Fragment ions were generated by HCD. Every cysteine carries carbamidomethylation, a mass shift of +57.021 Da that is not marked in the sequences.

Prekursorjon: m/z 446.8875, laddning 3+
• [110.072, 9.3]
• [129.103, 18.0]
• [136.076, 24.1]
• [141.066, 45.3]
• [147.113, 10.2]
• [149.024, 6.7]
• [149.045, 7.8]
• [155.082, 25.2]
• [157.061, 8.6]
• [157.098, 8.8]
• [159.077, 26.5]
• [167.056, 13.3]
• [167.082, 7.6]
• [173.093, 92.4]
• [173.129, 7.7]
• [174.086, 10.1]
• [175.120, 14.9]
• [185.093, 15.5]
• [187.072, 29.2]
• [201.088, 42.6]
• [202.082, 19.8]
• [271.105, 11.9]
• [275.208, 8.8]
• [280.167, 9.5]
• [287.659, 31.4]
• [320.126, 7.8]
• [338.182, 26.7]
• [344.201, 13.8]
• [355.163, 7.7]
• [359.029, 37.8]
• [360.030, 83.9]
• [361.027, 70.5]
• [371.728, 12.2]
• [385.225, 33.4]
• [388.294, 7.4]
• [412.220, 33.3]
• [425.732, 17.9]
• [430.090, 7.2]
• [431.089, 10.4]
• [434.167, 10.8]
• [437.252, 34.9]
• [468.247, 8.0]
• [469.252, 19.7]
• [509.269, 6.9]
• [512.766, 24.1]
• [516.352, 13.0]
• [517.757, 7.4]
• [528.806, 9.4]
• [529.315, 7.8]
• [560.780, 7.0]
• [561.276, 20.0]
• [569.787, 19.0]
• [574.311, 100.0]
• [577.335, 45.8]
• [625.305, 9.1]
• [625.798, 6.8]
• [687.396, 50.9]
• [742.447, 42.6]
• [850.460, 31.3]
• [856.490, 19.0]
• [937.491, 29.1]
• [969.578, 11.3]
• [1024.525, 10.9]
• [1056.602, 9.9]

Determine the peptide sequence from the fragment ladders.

The 3+ precursor ion, m/z 446.8875, has neutral mass 1337.641 Da.

y ions: C-terminus first, starting mass water plus a proton (19.018):
y1 175.120: +156.102 = R
y2 338.182: +163.062 = Y
y3 437.252: +99.070 = V
y4 574.311: +137.059 = H
y5 687.396: +113.085 = L/I
y6 850.460: +163.064 = Y
y7 937.491: +87.031 = S
y8 1024.525: +87.034 = S
End of the y ladder to MH+: 314.12 = perhaps Q + W (order unknown)

Reading, N- to C-terminus: {314.12}SSYLHVYR (unresolved stretches are given as masses). Read L as L or I.

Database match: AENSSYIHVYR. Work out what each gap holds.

314.12: AEN, 314.123 by calculation
The whole peptide comes to 1337.636 Da, against 1337.641 measured.

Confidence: very high, 99%
Marked peaks:
110.072	immonium H
136.076	immonium Y
173.093	a2
175.120	y1
201.088	b2
202.082	internal-NS
287.659	y4++
338.182	y2
344.201	y5++
425.732	y6++
437.252	y3
469.252	y7++
512.766	y8++
560.780	y9-H2O++
561.276	y9-NH3++
569.787	y9++
574.311	y4
625.305	y10-H2O++
625.798	y10-NH3++
687.396	y5
850.460	y6
937.491	y7
1024.525	y8
Probably co-isolated: ADPSLNPEQLKK, charge 3, m/z 447.25; its peaks: y1 147.113, b2 187.072, y2 275.208, y3 388.294, y4 516.352, y6 742.447, y7 856.490, y8 969.578, y9 1056.602